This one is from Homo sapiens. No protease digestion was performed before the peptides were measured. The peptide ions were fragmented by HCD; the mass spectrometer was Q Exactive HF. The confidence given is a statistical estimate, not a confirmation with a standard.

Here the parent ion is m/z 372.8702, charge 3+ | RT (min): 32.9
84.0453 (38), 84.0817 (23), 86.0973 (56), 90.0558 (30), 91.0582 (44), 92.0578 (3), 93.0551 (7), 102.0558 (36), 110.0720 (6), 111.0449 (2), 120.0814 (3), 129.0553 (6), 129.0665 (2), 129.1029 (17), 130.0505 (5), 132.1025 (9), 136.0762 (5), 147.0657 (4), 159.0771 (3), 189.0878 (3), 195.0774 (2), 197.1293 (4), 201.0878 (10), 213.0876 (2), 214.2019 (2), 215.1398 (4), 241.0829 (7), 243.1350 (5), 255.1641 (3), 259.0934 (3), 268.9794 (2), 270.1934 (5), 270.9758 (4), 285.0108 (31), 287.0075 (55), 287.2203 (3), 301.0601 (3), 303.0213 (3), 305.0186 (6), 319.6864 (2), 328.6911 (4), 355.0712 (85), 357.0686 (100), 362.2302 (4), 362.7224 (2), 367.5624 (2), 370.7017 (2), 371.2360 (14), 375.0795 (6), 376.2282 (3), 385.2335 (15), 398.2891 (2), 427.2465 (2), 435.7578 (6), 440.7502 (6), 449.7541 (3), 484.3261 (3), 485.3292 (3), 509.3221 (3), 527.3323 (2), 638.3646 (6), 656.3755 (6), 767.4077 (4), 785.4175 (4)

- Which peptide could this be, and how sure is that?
  RLKEELEEA, probability 0.99

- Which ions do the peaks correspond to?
  y1 90.0558, b2 270.1934, b3 398.2891, b4 527.3323, b5 656.3755, b5^2 328.6911, b6^2 385.2335, b7^2 449.7541, y2-H2O 201.0878, b4-H2O 509.3221, b4-H2O^2 255.1641, b5-H2O 638.3646, b5-H2O^2 319.6864, b6-H2O^2 376.2282, b7-H2O^2 440.7502, imm. E-H2O 84.0453, imm. K-NH3 84.0817, imm. L/I 86.0973, imm. E 102.0558

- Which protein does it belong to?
  Eukaryotic translation initiation factor 4 gamma 1 (EIF4G1, Q04637), residues 879 to 887.

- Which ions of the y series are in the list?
  y1.

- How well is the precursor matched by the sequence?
  Calculated m/z 372.8680 implies an error of +5.8 ppm.

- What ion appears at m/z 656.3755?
  The peak at m/z 656.3755 belongs to b5, i.e. the first 5 residues (RLKEE), charge 1+.